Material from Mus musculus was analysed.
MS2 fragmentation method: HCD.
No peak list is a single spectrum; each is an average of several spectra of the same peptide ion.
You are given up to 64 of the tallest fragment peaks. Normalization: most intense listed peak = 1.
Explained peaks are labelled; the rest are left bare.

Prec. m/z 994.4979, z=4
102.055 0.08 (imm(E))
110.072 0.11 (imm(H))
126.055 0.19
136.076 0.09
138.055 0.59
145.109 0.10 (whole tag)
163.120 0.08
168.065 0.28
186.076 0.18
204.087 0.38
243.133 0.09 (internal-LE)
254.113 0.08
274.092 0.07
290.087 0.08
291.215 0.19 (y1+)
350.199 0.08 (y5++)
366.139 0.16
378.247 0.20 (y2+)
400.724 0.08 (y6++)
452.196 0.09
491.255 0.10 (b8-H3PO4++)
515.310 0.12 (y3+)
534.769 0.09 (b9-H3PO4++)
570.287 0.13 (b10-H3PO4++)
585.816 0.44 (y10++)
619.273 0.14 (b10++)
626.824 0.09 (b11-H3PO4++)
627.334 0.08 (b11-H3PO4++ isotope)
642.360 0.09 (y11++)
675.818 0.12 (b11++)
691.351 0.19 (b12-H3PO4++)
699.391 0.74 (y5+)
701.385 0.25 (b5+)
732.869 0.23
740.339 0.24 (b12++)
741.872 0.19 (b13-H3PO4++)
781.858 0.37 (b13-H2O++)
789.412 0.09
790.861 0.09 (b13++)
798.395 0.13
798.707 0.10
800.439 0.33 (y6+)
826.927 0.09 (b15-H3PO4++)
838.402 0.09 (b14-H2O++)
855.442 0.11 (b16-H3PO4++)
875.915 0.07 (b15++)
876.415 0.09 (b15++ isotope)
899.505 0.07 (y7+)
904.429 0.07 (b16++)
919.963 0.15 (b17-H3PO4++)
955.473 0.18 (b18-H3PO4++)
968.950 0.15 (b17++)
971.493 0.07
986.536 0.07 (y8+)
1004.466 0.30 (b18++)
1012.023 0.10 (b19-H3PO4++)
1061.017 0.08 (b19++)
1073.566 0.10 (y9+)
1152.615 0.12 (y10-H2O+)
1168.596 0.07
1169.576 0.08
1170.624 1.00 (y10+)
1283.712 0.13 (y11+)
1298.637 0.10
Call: [iTRAQ4plex]-ANQSRPNS[Phospho]SALETLGGEALTNGGLELPSSVTPSHSK[iTRAQ4plex], 0.80; alternatively [iTRAQ4plex]-ANQSRPNSS[Phospho]ALETLGGEALTNGGLELPSSVTPSHSK[iTRAQ4plex], 0.10; alternatively [iTRAQ4plex]-ANQS[Phospho]RPNSSALETLGGEALTNGGLELPSSVTPSHSK[iTRAQ4plex], 0.05
Protein: Serine/threonine-protein kinase 10 (Stk10, O55098) | Protein's organism: Mus musculus